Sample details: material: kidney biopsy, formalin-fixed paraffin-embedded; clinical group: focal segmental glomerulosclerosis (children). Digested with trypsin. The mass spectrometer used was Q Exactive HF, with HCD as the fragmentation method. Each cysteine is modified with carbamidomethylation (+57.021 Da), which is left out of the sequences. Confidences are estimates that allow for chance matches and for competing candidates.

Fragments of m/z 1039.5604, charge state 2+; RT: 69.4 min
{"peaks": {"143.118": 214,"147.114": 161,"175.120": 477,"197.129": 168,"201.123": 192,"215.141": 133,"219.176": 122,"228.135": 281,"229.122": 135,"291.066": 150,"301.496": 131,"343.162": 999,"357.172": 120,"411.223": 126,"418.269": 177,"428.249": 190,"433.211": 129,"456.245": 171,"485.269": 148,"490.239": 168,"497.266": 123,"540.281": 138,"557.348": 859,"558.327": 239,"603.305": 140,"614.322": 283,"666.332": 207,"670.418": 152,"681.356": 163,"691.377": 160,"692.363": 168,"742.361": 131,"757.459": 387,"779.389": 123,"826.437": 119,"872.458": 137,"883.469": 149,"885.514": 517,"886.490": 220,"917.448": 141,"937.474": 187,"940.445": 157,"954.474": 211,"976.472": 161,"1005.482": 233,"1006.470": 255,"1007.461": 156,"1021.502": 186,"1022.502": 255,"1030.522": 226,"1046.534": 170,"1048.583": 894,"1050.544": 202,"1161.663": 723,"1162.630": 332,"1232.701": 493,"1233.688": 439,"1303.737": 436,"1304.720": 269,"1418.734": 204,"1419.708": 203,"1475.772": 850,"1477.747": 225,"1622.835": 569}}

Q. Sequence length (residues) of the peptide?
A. Peptide length = 19 residues.

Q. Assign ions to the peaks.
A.
175.120 → y1 +R
557.348 → y5
670.418 → y6 +L
757.459 → y7 +S
885.514 → y8 +Q
1048.583 → y9 +Y
1161.663 → y10 +L
1232.701 → y11 +A
1303.737 → y12 +A
1475.772 → y14 +GD
1622.835 → y15 +F
228.135 → b2 +LN
343.162 → b3 +D
456.245 → b4 +L
603.305 → b5 +F
917.448 → b9
1030.522 → b10 +L
428.249 → a4
197.129 → int. TL-H2O
201.123 → int. SL
215.141 → int. TL
433.211 → int. DLFG

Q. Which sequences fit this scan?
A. LNDLFGDAALYQSLPTLAR
Confidence: 0.99